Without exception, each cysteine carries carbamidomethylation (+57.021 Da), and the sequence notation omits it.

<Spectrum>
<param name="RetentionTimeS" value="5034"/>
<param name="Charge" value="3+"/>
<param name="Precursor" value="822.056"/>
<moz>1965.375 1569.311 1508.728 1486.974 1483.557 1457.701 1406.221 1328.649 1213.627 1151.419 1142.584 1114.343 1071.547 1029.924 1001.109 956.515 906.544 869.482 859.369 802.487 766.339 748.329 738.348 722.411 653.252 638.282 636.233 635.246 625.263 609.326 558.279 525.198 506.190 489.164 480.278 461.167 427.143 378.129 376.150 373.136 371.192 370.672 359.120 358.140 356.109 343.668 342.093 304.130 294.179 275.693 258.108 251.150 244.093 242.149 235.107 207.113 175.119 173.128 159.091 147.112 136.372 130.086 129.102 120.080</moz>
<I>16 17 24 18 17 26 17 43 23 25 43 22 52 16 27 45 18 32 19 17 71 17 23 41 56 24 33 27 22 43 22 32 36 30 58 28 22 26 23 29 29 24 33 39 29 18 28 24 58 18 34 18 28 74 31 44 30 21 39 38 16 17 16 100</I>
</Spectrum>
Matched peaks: 120.080 (imm F) | 129.102 (y1-H2O) | 130.086 (y1-NH3) | 147.112 (y1) | 207.113 (int SF-CO) | 235.107 (int SF) | 242.149 (int LQ) | 244.093 (b2) | 258.108 (int QE) | 294.179 (y2) | 342.093 (b3-NH3) | 359.120 (b3) | 371.192 (int LQE) | 373.136 (int QED) | 378.129 (int DDF) | 480.278 (y4) | 489.164 (b4-NH3) | 506.190 (b4) | 525.198 (int DDFF) | 609.326 (y5) | 625.263 (a5) | 635.246 (b5-H2O) | 636.233 (b5-NH3) | 653.252 (b5) | 722.411 (y6) | 738.348 (a6) | 748.329 (b6-H2O) | 766.339 (b6) | 869.482 (y7) | 956.515 (y8) | 1071.547 (y9) | 1142.584 (y10) | 1213.627 (y11) | 1328.649 (y12) | 1457.701 (y13)
Rank 1: QDDFFILQEDAADSFLESVFK
Match probability: 99%
Other possibilities: none close
Bonds covered: 17 of 20
Source protein: Unconventional myosin-If (MYO1F, O00160)
Organism: Homo sapiens
Measured neutral mass: 2463.146 Da
Order taken from the database: Q1-D2, L7-Q8, S18-V19

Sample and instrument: Species sampled: Homo sapiens. Conditions of this sample: clinical group: histologically normal; time: adult; material: CD8+ T cells; extract: SDS-PAGE gel protein fractionation; method: gel fractionation, LTQ Orbitrap Elite; fraction: 07. The protease here was trypsin. The fragments were produced by HCD.